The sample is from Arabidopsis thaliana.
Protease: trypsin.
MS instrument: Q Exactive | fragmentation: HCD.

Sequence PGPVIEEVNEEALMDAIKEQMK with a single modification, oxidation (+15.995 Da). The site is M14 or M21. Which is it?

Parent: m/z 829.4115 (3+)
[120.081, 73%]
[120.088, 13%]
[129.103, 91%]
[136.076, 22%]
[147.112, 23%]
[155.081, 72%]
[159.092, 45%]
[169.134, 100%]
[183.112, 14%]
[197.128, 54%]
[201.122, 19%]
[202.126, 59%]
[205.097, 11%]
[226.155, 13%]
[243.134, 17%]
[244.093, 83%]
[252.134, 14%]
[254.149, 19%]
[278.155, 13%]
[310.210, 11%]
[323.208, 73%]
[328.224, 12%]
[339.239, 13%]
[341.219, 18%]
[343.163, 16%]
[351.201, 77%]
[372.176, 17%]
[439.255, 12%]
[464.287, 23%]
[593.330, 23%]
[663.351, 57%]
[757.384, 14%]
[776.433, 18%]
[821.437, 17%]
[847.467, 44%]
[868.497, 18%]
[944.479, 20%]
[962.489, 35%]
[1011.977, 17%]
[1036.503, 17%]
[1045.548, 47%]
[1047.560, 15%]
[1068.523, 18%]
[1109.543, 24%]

The peptide is PGPVIEEVNEEALM(+15.99)DAIKEQMK; the site is M14. Judged by y5 at 663.351, y7 at 847.467 and y8 at 962.489, the fit is to M14 and not to M21.

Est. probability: 0.99
Marked peaks: 147.11 is y1, 278.16 is y2, 663.35 is y5, 776.43 is y6, 847.47 is y7, 962.49 is y8, 1109.54 is y9, 1011.98 is y17++, 1068.52 is y18++, 155.08 is b2, 252.13 is b3, 351.20 is b4, 464.29 is b5, 593.33 is b6, 821.44 is b8, 129.10 is y1-H2O, 944.48 is y8-H2O, 323.21 is a4, 254.15 is internal GPV, 310.21 is internal PVI, 343.16 is internal EVN, 372.18 is internal IEE, 439.26 is internal PVIE